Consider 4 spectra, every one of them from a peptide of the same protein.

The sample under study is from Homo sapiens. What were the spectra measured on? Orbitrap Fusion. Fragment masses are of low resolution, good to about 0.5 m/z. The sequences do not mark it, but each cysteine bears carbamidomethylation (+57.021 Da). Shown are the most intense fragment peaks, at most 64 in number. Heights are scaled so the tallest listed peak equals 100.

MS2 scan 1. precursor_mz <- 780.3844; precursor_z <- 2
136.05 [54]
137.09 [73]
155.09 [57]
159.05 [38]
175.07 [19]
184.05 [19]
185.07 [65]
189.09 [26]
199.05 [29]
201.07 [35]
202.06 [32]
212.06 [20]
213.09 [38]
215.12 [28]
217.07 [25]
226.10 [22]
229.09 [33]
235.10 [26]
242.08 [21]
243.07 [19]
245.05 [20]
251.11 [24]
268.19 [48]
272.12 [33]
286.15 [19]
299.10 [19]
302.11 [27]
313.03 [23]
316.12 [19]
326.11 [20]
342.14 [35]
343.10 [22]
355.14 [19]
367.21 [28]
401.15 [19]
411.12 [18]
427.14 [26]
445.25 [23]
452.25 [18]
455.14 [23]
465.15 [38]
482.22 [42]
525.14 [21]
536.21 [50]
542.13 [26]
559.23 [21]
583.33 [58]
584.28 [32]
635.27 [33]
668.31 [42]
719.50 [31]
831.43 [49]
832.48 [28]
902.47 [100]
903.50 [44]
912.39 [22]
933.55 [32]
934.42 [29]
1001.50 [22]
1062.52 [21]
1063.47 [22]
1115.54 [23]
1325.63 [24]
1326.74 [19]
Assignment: DTNNNVAYWDVLK[Label:13C(6)15N(2)]
Probability correct: 0.99
Other possibilities: none found
Fragment annotation: 136.05 [imm. Y]; 137.09 [y(1)-H2O]; 155.09 [y(1)]; 159.05 [imm. W]; 189.09 [a(2)]; 199.05 [b(2)-H2O]; 217.07 [b(2)]; 251.11 [y(2)-NH3]; 268.19 [y(2)]; 313.03 [b(3)-H2O]; 367.21 [y(3)]; 427.14 [b(4)-H2O]; 445.25 [b(4)]; 482.22 [y(4)]; 542.13 [b(5)-NH3]; 559.23 [b(5)]; 668.31 [y(5)]; 831.43 [y(6)]; 832.48 [y(6) isotope]; 902.47 [y(7)]; 903.50 [y(7) isotope]; 1001.50 [y(8)]; 1115.54 [y(9)]; 1325.63 [y(11)-H2O]; 1326.74 [y(11)-H2O isotope]

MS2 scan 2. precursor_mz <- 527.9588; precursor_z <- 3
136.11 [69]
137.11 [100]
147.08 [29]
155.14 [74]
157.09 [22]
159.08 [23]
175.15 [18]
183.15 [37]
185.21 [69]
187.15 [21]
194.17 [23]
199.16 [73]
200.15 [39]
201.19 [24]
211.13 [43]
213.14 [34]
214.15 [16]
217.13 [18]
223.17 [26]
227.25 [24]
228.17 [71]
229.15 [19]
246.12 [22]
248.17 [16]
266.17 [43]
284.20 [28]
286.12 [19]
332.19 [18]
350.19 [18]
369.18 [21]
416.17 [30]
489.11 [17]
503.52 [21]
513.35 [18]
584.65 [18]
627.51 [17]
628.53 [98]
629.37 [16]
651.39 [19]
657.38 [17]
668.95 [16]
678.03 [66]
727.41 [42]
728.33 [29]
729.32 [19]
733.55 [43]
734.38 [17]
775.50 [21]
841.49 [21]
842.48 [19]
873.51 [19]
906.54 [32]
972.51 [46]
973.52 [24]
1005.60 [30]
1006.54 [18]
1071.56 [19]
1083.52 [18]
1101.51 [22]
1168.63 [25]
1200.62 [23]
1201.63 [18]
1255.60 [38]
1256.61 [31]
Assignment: VQVSYVIR[Label:13C(6)15N(4)]DEVEK[Label:13C(6)15N(2)]
Probability correct: 0.99
Other possibilities: none found
Fragment annotation: 136.11 [imm. Y]; 137.11 [y(1)-H2O]; 155.14 [y(1)]; 211.13 [b(2)-NH3]; 228.17 [b(2)]; 266.17 [y(2)-H2O]; 284.20 [y(2)]; 503.52 [y(8)++]; 628.53 [y(10)++]; 668.95 [y(11)-H2O++]; 678.03 [y(11)++]; 906.54 [y(7)]; 1005.60 [y(8)]; 1006.54 [y(8) isotope]; 1168.63 [y(9)]; 1255.60 [y(10)]; 1256.61 [y(10) isotope]

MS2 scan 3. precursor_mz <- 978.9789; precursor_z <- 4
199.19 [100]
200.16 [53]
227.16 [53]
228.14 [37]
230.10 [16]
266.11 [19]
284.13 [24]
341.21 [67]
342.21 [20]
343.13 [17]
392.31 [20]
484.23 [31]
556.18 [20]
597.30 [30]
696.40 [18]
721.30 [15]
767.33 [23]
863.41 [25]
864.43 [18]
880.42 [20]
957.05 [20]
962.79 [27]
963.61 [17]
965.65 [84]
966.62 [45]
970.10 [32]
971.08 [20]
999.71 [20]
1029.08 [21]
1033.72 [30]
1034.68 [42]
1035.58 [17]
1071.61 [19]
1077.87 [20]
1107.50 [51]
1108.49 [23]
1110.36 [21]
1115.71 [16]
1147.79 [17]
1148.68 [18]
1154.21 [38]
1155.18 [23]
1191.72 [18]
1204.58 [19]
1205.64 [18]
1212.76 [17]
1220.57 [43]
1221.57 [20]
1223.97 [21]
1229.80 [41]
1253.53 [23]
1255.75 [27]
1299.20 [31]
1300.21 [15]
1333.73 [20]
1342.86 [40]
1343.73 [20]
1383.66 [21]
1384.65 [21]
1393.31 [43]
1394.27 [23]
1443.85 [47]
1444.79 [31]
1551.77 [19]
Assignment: IINLDNESQTTSSSNNEK[Label:13C(6)15N(2)]PGEQEK[Label:13C(6)15N(2)]EEDIAVLAEEK[Label:13C(6)15N(2)]
Probability correct: 0.99
Other possibilities: none found
Fragment annotation: 199.19 [a(2)]; 227.16 [b(2)]; 266.11 [y(2)-H2O]; 284.13 [y(2)]; 341.21 [b(3)]; 484.23 [y(4)]; 597.30 [y(5)]; 696.40 [y(6)]; 767.33 [y(7)]; 863.41 [y(8)-NH3]; 864.43 [y(8)-NH3 isotope]; 880.42 [y(8)]; 962.79 [y(26)+++]; 965.65 [y(17)++]; 1033.72 [y(18)++]; 1034.68 [y(28)+++]; 1077.87 [y(29)+++]; 1115.71 [y(30)+++]; 1154.21 [y(31)+++]; 1191.72 [y(32)+++]; 1229.80 [y(33)+++]; 1253.53 [y(11) or b(23)-H2O++]; 1255.75 [y(22)++]; 1299.20 [y(23)++]; 1333.73 [y(24)-H2O++]; 1342.86 [y(24)++]; 1384.65 [y(25)-NH3++ or y(25)-H2O++]; 1393.31 [y(25)++]; 1443.85 [y(26)++]

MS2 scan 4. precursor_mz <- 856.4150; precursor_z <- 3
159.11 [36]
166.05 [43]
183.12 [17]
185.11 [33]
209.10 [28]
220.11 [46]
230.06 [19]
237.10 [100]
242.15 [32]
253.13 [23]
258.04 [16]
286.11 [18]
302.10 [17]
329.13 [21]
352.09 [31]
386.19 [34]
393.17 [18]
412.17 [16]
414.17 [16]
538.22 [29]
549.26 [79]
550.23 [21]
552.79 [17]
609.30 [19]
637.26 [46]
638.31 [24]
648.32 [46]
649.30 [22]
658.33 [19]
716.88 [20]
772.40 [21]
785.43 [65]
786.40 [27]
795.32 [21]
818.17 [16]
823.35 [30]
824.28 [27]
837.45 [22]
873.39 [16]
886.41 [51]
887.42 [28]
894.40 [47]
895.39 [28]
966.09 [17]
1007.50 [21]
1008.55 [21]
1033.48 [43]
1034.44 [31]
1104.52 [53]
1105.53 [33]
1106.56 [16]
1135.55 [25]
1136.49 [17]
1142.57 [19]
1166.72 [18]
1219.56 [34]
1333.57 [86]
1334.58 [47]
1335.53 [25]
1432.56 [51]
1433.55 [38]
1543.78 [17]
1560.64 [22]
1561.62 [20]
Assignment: VHDEGVWALQVNDAFTHVYSGGR[Label:13C(6)15N(4)]
Probability correct: 0.99
Other possibilities: none found
Fragment annotation: 159.11 [imm. W]; 185.11 [y(1)]; 209.10 [a(2)]; 237.10 [b(2)]; 242.15 [y(2)]; 352.09 [b(3)]; 386.19 [y(4)]; 393.17 [y(7)++]; 412.17 [b(7)++]; 538.22 [b(5)]; 549.26 [y(5)]; 550.23 [y(5) isotope]; 552.79 [y(10)++ or y(15)-H2O+++]; 637.26 [b(6)]; 638.31 [b(6) isotope]; 648.32 [y(6)]; 649.30 [y(6) isotope]; 658.33 [y(12)-H2O++]; 716.88 [y(13)++]; 785.43 [y(7)]; 786.40 [y(7) isotope]; 795.32 [a(7) or b(22)+++]; 823.35 [b(7)]; 837.45 [y(15)++]; 873.39 [y(16)++]; 886.41 [y(8)]; 887.42 [y(8) isotope]; 894.40 [b(8)]; 895.39 [b(8) isotope]; 966.09 [y(17)++]; 1007.50 [b(9)]; 1033.48 [y(9)]; 1034.44 [y(9) isotope]; 1104.52 [y(10)]; 1105.53 [y(10) isotope]; 1135.55 [b(10)]; 1136.49 [b(10) isotope]; 1219.56 [y(11)]; 1333.57 [y(12)]; 1334.58 [y(12) isotope]; 1432.56 [y(13)]; 1433.55 [y(13) isotope]; 1560.64 [y(14)]; 1561.62 [y(14) isotope]

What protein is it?
WD repeat-containing protein 48 (WDR48, Q8TAF3).

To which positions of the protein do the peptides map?
VQVSYVIRDEVEK (15-27), VHDEGVWALQVNDAFTHVYSGGR (250-272), DTNNNVAYWDVLK (379-391), IINLDNESQTTSSSNNEKPGEQEKEEDIAVLAEEK (604-638).

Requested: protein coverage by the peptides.
12%, that is 84 of 677 residues.